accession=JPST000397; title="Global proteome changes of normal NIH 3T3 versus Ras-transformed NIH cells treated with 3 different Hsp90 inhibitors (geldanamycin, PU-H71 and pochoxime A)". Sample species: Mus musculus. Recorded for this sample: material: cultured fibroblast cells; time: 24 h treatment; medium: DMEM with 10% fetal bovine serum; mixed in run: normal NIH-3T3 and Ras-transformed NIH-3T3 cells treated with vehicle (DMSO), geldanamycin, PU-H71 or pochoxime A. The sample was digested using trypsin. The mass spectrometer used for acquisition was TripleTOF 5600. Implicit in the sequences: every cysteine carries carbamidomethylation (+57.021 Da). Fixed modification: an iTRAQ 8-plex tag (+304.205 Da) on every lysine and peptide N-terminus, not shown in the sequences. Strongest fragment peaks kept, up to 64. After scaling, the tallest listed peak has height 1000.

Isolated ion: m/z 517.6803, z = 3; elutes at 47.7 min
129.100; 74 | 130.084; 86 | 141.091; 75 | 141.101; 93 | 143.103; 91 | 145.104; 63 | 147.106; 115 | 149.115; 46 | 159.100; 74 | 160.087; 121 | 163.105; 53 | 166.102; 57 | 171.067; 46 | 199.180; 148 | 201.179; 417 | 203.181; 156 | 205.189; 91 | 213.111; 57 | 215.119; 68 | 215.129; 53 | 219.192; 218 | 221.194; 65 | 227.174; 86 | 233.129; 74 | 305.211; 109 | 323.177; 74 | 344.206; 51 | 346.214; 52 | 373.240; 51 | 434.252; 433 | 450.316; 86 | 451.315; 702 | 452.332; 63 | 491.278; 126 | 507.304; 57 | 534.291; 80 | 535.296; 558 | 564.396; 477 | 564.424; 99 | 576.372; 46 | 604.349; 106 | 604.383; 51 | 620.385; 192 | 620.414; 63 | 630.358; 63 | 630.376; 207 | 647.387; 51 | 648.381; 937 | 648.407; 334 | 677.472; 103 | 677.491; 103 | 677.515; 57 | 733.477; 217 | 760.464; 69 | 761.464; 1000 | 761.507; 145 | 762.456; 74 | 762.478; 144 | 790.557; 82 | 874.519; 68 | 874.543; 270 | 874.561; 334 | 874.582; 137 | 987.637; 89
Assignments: y1 +K = 451.315 | y2 +L = 564.396 | y3 +L = 677.491 | y4 +L = 790.557 | y5^2 +L = 452.332 | b1 +E = 434.252 | b2 +T = 535.296 | b3 +L = 648.381 | b4 +L = 761.464 | b5 +L = 874.561 | b6 +L = 987.637 | b3-18 = 630.376 | a2 = 507.304 | a3 = 620.385 | internal-LL-28 = 199.180 | internal-LL = 227.174 | cleaved tag = 305.211
First choice: ETLLLLLK
Estimated confidence: 0.50
Other possibilities: ETLILLLK, 0.50
Measured neutral mass: 1550.019 Da